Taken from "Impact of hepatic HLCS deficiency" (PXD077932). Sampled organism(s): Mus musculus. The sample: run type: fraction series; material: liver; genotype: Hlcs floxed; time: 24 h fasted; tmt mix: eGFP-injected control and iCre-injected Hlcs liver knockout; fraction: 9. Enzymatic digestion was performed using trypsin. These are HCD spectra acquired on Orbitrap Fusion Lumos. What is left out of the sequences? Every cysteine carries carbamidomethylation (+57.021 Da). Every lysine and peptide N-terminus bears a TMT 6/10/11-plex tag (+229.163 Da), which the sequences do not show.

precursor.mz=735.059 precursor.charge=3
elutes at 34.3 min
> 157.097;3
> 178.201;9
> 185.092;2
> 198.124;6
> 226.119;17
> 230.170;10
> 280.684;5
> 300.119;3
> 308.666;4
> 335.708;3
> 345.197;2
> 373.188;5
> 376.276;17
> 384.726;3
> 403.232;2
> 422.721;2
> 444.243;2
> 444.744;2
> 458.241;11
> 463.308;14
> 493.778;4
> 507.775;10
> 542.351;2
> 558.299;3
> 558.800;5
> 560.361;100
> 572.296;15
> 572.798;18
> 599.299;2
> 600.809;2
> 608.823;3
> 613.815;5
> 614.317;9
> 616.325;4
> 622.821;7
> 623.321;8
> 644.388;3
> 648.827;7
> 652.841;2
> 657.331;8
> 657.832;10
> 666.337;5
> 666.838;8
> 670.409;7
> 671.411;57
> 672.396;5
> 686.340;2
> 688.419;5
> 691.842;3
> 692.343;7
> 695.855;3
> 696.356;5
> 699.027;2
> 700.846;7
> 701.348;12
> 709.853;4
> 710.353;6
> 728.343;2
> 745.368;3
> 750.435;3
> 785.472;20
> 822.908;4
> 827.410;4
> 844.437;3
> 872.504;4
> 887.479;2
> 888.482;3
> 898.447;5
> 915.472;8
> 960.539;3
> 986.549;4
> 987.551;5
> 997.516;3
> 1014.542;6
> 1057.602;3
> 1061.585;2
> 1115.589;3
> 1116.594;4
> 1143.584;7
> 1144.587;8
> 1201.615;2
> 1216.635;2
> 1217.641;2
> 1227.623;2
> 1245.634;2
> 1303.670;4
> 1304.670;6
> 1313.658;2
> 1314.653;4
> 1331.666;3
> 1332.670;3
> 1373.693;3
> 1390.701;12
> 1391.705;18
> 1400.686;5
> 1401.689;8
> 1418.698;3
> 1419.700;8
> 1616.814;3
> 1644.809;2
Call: DRDEVAVETSSPQPSK 99%
Monoisotopic mass: 2202.1534 Da
Share of listed intensity explained: 69%
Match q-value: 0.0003
Protein match: CBP80/20-dependent translation initiation factor (Ctif, Q6PEE2)
Location: 358-373
Measured neutral mass: 2202.155 Da
Order not shown by the fragments: R2-D3
Ion assignments:
- 157.097: int(SP-CO)
- 185.092: int(SP)
- 198.124: int(PQ-CO)
- 226.119: int(PQ)
- 230.170: intact tag
- 280.684: y3++
- 308.666: b3++
- 335.708: y4-H2O++
- 345.197: b1
- 373.188: b4++
- 376.276: y1
- 384.726: y5-NH3++
- 422.721: b5++
- 458.241: b6++
- 463.308: y2
- 507.775: b7++
- 542.351: y3-H2O
- 560.361: y3
- 572.296: b8++
- 572.798: b8++ isotope
- 599.299: b3-NH3
- 613.815: b9-H2O++
- 616.325: b3
- 622.821: b9++
- 623.321: b9++ isotope
- 657.331: b10-H2O++
- 657.832: b10-H2O++ isotope
- 666.337: b10++
- 666.838: b10++ isotope
- 670.409: y4-H2O
- 688.419: y4
- 700.846: b11-H2O++
- 709.853: b11++
- 710.353: b11++ isotope
- 728.343: b4-NH3
- 745.368: b4
- 785.472: y5
- 827.410: b5-NH3
- 844.437: b5
- 872.504: y6
- 887.479: a6
- 898.447: b6-NH3
- 915.472: b6
- 986.549: a7
- 987.551: a7 isotope
- 997.516: b7-NH3
- 1014.542: b7
- 1115.589: a8
- 1116.594: a8 isotope
- 1143.584: b8
- 1144.587: b8 isotope
- 1303.670: a10
- 1304.670: a10 isotope
- 1313.658: b10-H2O
- 1331.666: b10
- 1332.670: b10 isotope
- 1390.701: a11
- 1391.705: a11 isotope
- 1400.686: b11-H2O
- 1418.698: b11